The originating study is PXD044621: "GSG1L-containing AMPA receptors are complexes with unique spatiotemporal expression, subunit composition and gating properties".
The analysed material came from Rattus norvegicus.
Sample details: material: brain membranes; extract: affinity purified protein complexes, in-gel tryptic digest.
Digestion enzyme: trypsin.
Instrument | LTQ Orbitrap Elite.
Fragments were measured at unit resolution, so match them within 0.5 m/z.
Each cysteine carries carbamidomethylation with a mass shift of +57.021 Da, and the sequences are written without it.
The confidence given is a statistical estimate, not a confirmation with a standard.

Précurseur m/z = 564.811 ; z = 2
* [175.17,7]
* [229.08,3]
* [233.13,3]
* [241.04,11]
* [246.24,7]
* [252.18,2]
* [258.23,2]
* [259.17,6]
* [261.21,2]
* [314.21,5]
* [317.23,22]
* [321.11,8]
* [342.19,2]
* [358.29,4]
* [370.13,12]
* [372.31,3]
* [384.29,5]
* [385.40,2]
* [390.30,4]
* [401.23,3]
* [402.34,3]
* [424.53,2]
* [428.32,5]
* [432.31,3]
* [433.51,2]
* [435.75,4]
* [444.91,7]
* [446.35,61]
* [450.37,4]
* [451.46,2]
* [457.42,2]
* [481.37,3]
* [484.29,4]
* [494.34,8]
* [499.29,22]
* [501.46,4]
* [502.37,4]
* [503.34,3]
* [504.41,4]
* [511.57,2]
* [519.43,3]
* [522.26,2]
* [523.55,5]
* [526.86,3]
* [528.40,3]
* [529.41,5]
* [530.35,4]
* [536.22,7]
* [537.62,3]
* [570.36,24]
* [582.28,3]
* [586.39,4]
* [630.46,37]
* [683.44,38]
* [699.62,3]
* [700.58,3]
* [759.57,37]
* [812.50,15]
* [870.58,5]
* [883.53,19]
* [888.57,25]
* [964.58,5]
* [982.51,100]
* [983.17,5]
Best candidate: (+27.99)-IVEEALEAVK
How sure: 90%
Chemical formula: C50H85N11O18
Calculated monoisotopic mass: 1127.6074 Da
Explained intensity: 73%
Bond coverage: 9 of 9
Measured neutral mass: 1127.607 Da
Order taken from the database: none
Marked peaks: 241.04 = b2+ | 246.24 = y2+ | 317.23 = y3+ | 342.19 = a3+ | 370.13 = b3+ | 428.32 = y4-H2O+ | 446.35 = y4+ | 481.37 = b4-H2O+ | 494.34 = y9++ | 499.29 = b4+ | 570.36 = b5+ | 630.46 = y6+ | 683.44 = b6+ | 759.57 = y7+ | 812.50 = b7+ | 870.58 = y8-H2O+ | 883.53 = b8+ | 888.57 = y8+ | 964.58 = b9-H2O+ | 982.51 = b9+